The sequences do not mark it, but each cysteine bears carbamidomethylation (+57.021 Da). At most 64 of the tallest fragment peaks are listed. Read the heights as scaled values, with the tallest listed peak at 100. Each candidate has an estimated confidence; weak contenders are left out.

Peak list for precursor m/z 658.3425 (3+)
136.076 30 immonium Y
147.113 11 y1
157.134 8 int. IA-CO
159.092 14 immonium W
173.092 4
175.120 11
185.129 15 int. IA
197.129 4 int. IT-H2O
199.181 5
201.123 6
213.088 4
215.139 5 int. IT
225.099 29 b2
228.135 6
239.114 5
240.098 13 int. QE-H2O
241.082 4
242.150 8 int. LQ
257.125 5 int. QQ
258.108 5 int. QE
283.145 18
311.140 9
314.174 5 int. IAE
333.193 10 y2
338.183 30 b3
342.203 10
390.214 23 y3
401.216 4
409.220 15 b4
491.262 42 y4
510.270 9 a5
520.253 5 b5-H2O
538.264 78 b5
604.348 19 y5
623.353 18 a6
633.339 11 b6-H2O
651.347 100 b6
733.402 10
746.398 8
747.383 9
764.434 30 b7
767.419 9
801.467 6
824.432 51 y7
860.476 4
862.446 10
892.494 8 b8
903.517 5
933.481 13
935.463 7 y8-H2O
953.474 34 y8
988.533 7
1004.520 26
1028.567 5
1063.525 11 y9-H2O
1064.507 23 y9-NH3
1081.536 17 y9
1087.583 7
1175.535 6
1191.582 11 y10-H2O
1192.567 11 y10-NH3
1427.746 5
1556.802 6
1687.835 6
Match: SHIAEILQQEGYITGWK
Est. probability: 99%
Formula: C90H137N23O27 | Explained intensity: 76% | Bonds covered: 14 of 16 | Protein match: Small ribosomal subunit protein uS8 (rpsH, A0ABY3Z466) | Organism: Streptomyces rimosus | Precursor neutral mass: 1972.006 Da | Order not fixed by the main ion series: S1-H2, G11-Y12

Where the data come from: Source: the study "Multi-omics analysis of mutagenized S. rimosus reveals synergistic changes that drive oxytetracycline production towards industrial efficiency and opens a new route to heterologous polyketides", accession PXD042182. The biological source of the sample is Streptomyces rimosus subsp. rimosus. Recorded for this sample: material: cells. enzyme=trypsin. The instrument in this experiment was Q Exactive HF. Fragment m/z values are singly charged equivalents where a charge could be assigned, and as recorded otherwise.